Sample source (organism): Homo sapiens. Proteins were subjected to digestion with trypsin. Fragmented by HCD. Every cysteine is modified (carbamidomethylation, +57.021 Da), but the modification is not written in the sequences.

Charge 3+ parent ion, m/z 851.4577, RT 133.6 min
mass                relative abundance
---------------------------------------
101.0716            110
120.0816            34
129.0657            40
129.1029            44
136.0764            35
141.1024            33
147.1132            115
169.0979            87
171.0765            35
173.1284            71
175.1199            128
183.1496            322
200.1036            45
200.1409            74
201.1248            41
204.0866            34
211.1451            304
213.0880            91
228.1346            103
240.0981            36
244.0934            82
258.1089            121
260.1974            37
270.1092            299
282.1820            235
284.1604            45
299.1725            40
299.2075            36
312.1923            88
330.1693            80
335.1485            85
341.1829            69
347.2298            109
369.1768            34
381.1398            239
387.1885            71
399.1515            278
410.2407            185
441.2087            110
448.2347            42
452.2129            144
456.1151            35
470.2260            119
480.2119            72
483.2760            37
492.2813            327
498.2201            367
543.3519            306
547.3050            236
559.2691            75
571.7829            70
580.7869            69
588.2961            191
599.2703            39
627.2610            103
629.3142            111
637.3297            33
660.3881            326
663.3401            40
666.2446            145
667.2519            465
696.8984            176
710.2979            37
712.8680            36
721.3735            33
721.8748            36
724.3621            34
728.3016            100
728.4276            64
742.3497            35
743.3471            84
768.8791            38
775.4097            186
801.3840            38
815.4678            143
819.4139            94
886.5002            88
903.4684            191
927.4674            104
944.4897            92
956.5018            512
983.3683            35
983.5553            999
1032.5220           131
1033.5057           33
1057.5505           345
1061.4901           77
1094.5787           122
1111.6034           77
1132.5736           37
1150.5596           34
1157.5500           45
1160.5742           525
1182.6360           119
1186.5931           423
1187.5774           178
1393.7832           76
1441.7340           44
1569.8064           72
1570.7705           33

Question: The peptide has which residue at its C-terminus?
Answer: Lysine, written K.

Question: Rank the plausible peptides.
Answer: RYNILN(+0.98)QEQPLAQPASGQPVSLK
Probability correct: 0.98

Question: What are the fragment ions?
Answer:
- imm(Q), 101.0716
- y1-H2O, 129.1029
- imm(Y), 136.0764
- y1, 147.1132
- y2, 260.1974
- internal-PLA, 282.1820
- internal-PVS, 284.1604
- y3, 347.2298
- internal-QPLA, 410.2407
- internal-PASGQ, 441.2087
- y10-H2O^2, 483.2760
- y10^2, 492.2813
- y5, 543.3519
- b4, 547.3050
- b9-H2O^2, 571.7829
- b9^2, 580.7869
- b10^2, 629.3142
- b5, 660.3881
- y14^2, 696.8984
- b12-NH3^2, 712.8680
- b12^2, 721.3735
- b12^2 13C, 721.8748
- y7, 728.4276
- b6, 775.4097
- y8, 815.4678
- y9, 886.5002
- b7, 903.4684
- y10, 983.5553
- b8, 1032.5220
- y11-NH3, 1094.5787
- y11, 1111.6034
- a9, 1132.5736
- b9, 1160.5742
- y12, 1182.6360
- b12, 1441.7340
- b13, 1569.8064

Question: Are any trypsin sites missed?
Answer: 1 skipped, after R1.

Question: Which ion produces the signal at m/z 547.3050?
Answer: The identity of the m/z 547.3050 peak is b4: the first 4 residues (RYNI), charge 1+.